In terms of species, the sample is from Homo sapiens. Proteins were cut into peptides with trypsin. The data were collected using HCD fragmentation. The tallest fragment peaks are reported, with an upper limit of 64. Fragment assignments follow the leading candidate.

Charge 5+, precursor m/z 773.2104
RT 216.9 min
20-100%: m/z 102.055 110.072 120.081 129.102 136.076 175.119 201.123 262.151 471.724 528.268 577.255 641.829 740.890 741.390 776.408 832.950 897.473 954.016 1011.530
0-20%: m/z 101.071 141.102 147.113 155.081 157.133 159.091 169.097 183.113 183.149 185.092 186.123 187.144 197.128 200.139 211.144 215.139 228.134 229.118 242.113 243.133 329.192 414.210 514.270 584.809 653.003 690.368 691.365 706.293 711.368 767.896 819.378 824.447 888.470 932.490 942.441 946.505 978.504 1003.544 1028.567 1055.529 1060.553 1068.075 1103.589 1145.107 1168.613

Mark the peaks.
- imm Q, 101.071
- imm E, 102.055
- imm H, 110.072
- imm Y, 136.076
- y1, 175.119
- LN-28 internal, 200.139
- DL-28 internal, 201.123
- IE-28 internal, 215.139
- LN internal, 228.134
- DL internal, 229.118
- IE internal, 243.133
- y2, 262.151
- b6^2+, 414.210
- b7^2+, 471.724
- b8^2+, 528.268
- y5, 577.255
- b9^2+, 584.809
- b10^2+, 641.829
- y11^2+, 690.368
- b11^2+, 691.365
- y6, 706.293
- y12^2+, 740.890
- y12^2+ isotope, 741.390
- y13-17^2+, 767.896
- y13^2+, 776.408
- y7, 819.378
- y14^2+, 832.950
- y15-18^2+, 888.470
- y15^2+, 897.473
- b7, 942.441
- y16^2+, 954.016
- b16^2+, 978.504
- y17^2+, 1011.530
- b8, 1055.529
- y9, 1060.553
- y18^2+, 1068.075
- y19^2+, 1103.589
- b9, 1168.613

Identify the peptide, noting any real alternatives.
{"HLREYQDLLNVKM[+15.9949]ALDIEIATYRKLLEGEESR": 0.99}

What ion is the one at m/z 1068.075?
Peak m/z 1068.075 -> y18^2+: the last 18 residues (LDIEIATYRKLLEGEESR), charge 2+.